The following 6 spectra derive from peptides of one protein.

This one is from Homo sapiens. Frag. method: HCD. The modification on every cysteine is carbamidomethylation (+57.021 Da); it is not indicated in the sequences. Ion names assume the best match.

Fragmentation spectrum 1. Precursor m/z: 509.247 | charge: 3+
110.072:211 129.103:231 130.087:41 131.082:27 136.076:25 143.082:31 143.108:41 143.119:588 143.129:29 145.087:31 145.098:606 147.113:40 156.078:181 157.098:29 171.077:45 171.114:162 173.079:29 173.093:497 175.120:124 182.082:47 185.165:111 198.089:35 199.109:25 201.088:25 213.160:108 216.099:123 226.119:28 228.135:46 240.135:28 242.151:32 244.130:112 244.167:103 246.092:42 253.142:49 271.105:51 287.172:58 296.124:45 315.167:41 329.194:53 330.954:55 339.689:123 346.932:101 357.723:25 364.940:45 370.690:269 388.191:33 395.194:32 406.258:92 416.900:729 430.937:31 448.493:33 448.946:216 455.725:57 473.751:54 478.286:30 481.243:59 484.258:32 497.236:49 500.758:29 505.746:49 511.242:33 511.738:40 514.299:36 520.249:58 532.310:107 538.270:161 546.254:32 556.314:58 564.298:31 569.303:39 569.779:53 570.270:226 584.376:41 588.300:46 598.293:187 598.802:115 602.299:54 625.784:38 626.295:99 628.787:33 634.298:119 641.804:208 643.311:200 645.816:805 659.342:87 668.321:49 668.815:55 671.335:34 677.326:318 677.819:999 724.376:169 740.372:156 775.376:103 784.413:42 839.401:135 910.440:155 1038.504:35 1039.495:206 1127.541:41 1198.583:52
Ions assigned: 156.078: y1 | 271.105: y2 | 481.243: y4 | 724.376: y6 | 839.401: y7 | 910.440: y8 | 455.725: y8^2 | 1039.495: y9 | 520.249: y9^2 | 569.779: y10^2 | 598.293: y11^2 | 641.804: y12^2 | 677.326: y13^2 | 173.093: b2 | 244.130: b3 | 511.242: y9-H2O^2 | 511.738: y9-NH3^2 | 668.321: y13-H2O^2 | 668.815: y13-NH3^2 | 226.119: b3-H2O | 145.098: a2 | 198.089: int(ASG-H2O) | 216.099: int(ASG) | 315.167: int(ASGV) | 110.072: immonium H
Top candidate: TAASGVEAN(+0.98)SRPLDH
Posterior probability: 0.99
Runners-up: nothing close

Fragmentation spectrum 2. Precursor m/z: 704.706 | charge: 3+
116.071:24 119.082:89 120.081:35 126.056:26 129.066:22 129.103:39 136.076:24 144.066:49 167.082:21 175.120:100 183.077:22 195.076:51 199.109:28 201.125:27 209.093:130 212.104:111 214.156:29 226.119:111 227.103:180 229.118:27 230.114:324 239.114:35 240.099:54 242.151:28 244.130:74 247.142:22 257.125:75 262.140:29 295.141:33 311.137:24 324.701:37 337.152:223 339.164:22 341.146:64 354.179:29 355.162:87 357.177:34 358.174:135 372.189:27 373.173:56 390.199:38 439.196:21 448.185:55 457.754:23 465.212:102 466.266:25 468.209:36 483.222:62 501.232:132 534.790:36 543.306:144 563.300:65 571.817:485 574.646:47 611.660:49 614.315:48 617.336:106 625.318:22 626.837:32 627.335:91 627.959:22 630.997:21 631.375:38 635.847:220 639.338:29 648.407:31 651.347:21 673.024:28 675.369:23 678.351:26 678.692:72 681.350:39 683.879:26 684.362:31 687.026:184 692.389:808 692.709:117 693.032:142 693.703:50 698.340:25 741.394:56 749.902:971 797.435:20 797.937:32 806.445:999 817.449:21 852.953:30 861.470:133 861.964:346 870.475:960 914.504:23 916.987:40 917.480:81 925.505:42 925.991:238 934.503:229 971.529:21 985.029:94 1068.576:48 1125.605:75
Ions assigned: 324.701: y6^2 | 466.266: y8^2 | 543.306: y10^2 | 571.817: y11^2 | 635.847: y12^2 | 692.389: y13^2 | 749.902: y14^2 | 806.445: y15^2 | 870.475: y16^2 | 934.503: y17^2 | 985.029: y18^2 | 144.066: b1 | 373.173: b3 | 501.232: b4 | 614.315: b5 | 817.449: y7-NH3 | 914.504: y8-NH3 | 457.754: y8-NH3^2 | 971.529: y9-NH3 | 1068.576: y10-NH3 | 534.790: y10-NH3^2 | 1125.605: y11-NH3 | 563.300: y11-NH3^2 | 627.335: y12-NH3^2 | 683.879: y13-NH3^2 | 741.394: y14-NH3^2 | 797.435: y15-H2O^2 | 797.937: y15-NH3^2 | 861.470: y16-H2O^2 | 861.964: y16-NH3^2 | 925.505: y17-H2O^2 | 925.991: y17-NH3^2 | 227.103: b2-H2O | 355.162: b3-H2O | 483.222: b4-H2O | 116.071: a1 | 212.104: int(GPG) | 214.156: int(QI-CO) | 230.114: int(TQ) | 242.151: int(QI) | 257.125: int(QQ) | 358.174: int(TQQ) | 120.081: immonium F
Top candidate: (+42.01)-TTQQIDLQGPGPWGFRLVG
Posterior probability: 0.99
Runners-up: nothing close

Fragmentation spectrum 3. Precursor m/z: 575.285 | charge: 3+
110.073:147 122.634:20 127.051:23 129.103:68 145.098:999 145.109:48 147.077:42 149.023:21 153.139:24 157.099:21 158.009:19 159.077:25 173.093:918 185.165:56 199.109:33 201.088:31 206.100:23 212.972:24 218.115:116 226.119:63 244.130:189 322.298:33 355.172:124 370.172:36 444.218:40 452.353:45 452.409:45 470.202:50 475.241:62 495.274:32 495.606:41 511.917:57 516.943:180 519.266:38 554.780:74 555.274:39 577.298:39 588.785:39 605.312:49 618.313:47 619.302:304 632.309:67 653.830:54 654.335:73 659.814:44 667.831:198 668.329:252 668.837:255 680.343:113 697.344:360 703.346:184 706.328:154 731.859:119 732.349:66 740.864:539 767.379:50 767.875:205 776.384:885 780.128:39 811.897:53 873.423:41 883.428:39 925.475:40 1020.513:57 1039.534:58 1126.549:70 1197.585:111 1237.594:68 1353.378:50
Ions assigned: 147.077: y1 | 218.115: y2 | 355.172: y3 | 470.202: y4 | 680.343: y6 | 519.266: y9^2 | 554.780: y10^2 | 1237.594: y11 | 619.302: y11^2 | 668.837: y12^2 | 697.344: y13^2 | 740.864: y14^2 | 776.384: y15^2 | 811.897: y16^2 | 173.093: b2 | 244.130: b3 | 201.088: y2-NH3 | 731.859: y14-H2O^2 | 732.349: y14-NH3^2 | 767.379: y15-H2O^2 | 767.875: y15-NH3^2 | 226.119: b3-H2O | 370.172: b5-H2O | 145.098: a2 | 129.103: int(GV-CO) | 157.099: int(GV) | 159.077: int(AS) | 110.073: immonium H
Top candidate: TAASGVEANSRPLDHAQ
Posterior probability: 0.99
Runners-up: nothing close

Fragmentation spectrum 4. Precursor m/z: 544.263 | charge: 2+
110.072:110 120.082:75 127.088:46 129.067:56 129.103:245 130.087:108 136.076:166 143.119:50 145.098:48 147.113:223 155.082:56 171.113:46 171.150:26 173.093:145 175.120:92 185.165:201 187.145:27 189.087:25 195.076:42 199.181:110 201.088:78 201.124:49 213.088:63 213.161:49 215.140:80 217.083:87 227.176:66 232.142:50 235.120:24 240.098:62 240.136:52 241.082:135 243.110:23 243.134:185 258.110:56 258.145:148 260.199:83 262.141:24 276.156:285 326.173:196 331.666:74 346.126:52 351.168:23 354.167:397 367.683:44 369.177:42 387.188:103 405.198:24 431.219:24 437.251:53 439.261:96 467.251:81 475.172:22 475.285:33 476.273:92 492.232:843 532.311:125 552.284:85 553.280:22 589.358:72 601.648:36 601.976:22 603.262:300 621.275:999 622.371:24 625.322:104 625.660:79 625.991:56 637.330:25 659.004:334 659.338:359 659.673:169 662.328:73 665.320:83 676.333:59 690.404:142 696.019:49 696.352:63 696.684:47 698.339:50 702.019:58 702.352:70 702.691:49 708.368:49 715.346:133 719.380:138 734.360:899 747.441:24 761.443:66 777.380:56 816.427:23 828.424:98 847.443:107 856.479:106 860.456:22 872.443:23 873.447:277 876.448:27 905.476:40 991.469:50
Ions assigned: 147.113: y1 | 276.156: y2 | 405.198: y3 | 492.232: y4 | 621.275: y5 | 734.360: y6 | 367.683: y6^2 | 847.443: y7 | 241.082: b2 | 354.167: b3 | 467.251: b4 | 129.103: y1-H2O | 130.087: y1-NH3 | 258.145: y2-H2O | 387.188: y3-H2O | 603.262: y5-H2O | 665.320: b6-H2O | 213.088: a2 | 326.173: a3 | 189.087: int(ES-CO) | 199.181: int(IL-CO) | 215.140: int(EI-CO) | 217.083: int(ES) | 227.176: int(IL) | 243.134: int(EI) | 346.126: int(ESE)
Top candidate: (-17.03)-QEILESEEK
Posterior probability: 0.99
Runners-up: nothing close

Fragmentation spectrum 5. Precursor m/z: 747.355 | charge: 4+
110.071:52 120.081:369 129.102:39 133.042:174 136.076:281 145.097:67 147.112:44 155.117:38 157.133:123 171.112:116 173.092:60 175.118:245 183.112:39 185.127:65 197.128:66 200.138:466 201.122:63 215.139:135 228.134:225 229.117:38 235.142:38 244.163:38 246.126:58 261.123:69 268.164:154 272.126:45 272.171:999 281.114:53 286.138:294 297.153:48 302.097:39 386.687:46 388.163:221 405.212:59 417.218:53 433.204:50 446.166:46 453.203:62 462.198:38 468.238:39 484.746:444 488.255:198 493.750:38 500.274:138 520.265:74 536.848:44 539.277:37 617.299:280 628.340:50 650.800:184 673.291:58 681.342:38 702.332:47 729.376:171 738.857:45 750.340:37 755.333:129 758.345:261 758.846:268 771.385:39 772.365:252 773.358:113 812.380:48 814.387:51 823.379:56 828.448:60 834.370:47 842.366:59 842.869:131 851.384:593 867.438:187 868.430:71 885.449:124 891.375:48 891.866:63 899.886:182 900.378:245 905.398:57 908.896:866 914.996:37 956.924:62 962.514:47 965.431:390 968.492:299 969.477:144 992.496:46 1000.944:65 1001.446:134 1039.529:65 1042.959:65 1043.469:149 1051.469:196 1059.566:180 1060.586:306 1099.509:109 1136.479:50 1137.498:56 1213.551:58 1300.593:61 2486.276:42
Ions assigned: 175.118: y1 | 417.218: y3 | 488.255: y4 | 617.299: y5 | 867.438: y7 | 968.492: y8 | 484.746: y8^2 | 1213.551: y10 | 1300.593: y11 | 650.800: y11^2 | 758.345: y13^2 | 851.384: y15^2 | 908.896: y16^2 | 965.431: y17^2 | 1000.944: y18^2 | 1051.469: y19^2 | 228.134: b2 | 388.163: b3 | 673.291: b6 | 772.365: b7 | 885.449: b8 | 842.366: y15-H2O^2 | 842.869: y15-NH3^2 | 899.886: y16-H2O^2 | 900.378: y16-NH3^2 | 956.924: y17-NH3^2 | 1042.959: y19-NH3^2 | 1099.509: y20-NH3^2 | 755.333: b7-NH3 | 868.430: b8-NH3 | 969.477: b9-NH3 | 1039.529: b10-H2O | 200.138: a2 | 145.097: int(TA-CO) | 157.133: int(AI-CO) | 171.112: int(IG) | 173.092: int(TA) | 185.127: int(AI) | 197.128: int(IT-H2O) | 201.122: int(ID-CO) | 215.139: int(IT) | 229.117: int(ID) | 286.138: int(IGD) | 302.097: int(DGE) | 446.166: int(CIGD) | 110.071: immonium H | 133.042: immonium C(cam) | 758.846: y13^2 M+1 | 1001.446: y18^2 M+1 | 1043.469: y19-NH3^2 M+1
Top candidate: NLCIGDVITAIDGENTSNMTHLEAQNR
Posterior probability: 0.99
Runners-up: nothing close

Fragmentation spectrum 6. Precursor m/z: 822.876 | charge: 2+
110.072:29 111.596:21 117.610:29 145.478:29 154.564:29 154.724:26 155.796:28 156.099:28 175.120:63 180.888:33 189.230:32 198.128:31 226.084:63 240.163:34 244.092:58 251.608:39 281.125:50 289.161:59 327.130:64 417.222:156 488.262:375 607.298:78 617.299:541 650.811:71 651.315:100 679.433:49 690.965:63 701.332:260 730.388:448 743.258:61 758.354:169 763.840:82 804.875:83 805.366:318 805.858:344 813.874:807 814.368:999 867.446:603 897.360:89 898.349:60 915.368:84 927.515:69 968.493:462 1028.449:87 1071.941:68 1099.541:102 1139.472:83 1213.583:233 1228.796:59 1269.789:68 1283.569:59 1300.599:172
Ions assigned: 175.120: y1 | 289.161: y2 | 417.222: y3 | 488.262: y4 | 617.299: y5 | 730.388: y6 | 867.446: y7 | 968.493: y8 | 1099.541: y9 | 1213.583: y10 | 607.298: y10^2 | 1300.599: y11 | 650.811: y11^2 | 701.332: y12^2 | 758.354: y13^2 | 244.092: b2 | 915.368: b8 | 1028.449: b9 | 1283.569: y11-NH3 | 226.084: b2-H2O | 327.130: b3-H2O | 897.360: b8-H2O | 898.349: b8-NH3 | 1139.472: b10-H2O | 813.874: precursor-H2O^2 | 814.368: precursor-NH3^2 | 110.072: immonium H | 651.315: y11^2 M+1
Top candidate: ENTSNMTHLEAQNR
Posterior probability: 0.99
Runners-up: nothing close

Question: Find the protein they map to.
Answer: PDZ and LIM domain protein 1 (PDLIM1, O00151).

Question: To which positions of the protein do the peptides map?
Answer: TTQQIDLQGPGPWGFRLVG (2-20), NLCIGDVITAIDGENTSNMTHLEAQNR (43-69), ENTSNMTHLEAQNR (56-69), TAASGVEANSRPLDH (167-181), TAASGVEANSRPLDHAQ (167-183), QEILESEEK (220-228).

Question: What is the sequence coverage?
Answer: Out of 329 residues, 72; that is 22%.